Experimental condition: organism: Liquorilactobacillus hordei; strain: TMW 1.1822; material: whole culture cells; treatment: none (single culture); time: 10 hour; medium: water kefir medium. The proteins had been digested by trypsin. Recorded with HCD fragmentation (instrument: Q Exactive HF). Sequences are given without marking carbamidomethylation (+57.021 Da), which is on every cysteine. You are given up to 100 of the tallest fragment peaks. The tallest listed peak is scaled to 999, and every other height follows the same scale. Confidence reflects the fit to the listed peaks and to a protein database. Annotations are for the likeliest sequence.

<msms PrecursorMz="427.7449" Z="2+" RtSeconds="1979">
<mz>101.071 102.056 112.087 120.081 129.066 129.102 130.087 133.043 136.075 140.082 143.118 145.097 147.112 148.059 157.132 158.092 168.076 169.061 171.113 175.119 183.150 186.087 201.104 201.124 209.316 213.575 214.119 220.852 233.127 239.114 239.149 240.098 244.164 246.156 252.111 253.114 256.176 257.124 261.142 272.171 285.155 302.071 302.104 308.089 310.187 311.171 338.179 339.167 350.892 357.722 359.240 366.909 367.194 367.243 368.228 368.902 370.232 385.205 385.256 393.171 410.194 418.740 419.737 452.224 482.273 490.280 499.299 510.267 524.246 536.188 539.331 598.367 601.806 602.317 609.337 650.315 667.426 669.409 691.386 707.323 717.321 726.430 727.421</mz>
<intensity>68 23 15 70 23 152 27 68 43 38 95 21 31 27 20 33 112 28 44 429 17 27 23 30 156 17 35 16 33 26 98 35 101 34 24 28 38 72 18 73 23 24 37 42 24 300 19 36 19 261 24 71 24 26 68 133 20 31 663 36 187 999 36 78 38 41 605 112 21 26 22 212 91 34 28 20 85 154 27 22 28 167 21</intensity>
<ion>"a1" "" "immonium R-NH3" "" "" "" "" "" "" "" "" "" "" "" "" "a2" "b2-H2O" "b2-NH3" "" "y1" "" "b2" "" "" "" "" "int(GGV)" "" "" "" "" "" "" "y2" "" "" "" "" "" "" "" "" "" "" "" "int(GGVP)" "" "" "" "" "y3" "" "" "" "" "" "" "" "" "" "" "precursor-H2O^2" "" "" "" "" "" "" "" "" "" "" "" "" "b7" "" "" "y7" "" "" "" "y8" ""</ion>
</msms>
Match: QGGVPGIAR
Confidence in the match: firm, 99%
Mods: none
Chemical formula: C36H63N13O11
Mass error: -2.0 ppm
Explained intensity: 34%
Bonds covered: 5 of 8
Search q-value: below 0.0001
From protein: Uncharacterized protein YLR012C (YLR012C, Q07927)
Residues whose order the peaks leave open: G3-G6